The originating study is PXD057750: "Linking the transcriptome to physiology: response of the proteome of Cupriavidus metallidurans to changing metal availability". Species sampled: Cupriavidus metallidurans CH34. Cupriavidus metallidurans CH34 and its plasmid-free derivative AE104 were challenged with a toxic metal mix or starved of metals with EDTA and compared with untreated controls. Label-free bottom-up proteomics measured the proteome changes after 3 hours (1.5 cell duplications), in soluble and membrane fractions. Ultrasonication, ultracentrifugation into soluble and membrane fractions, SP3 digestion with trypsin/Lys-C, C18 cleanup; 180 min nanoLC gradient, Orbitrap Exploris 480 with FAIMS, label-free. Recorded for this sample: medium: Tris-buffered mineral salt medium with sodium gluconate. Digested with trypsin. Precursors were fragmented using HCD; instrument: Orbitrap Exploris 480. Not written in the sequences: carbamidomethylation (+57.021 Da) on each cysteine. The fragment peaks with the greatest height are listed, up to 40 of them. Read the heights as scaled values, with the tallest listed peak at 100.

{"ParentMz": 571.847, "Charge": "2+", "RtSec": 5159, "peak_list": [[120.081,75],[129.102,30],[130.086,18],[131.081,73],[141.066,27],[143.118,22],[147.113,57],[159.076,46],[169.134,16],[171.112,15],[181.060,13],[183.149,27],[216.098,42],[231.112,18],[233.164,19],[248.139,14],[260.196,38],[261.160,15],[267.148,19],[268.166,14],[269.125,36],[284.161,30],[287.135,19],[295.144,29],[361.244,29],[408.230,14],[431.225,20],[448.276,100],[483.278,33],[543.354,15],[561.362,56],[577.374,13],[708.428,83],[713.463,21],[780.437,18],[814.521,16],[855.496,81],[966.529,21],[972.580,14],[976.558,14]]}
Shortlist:
  GLGTTGLVGVIR | 0.90
Formula: C50H91N15O15; Backbone bonds with an ion: 5 of 11; Precursor neutral mass: 1141.679 Da; Stretches of unproven order: G1-L2, G3-T4, G6-L7, V8-V10, I11-R12
Fragment assignments:
* 543.35 = y5
* 713.46 = y7 +GL
* 814.52 = y8 +T
* 972.58 = y10 +GT
* 171.11 = b2 +GL
* 855.50 = b10
* 143.12 = a2
Probable second peptide in the scan: ASQFFISTLK (2+), giving y1 147.11, b2 159.08, y2 260.20, b3 287.14, y3 361.24, y4 448.28, y5 561.36, y6 708.43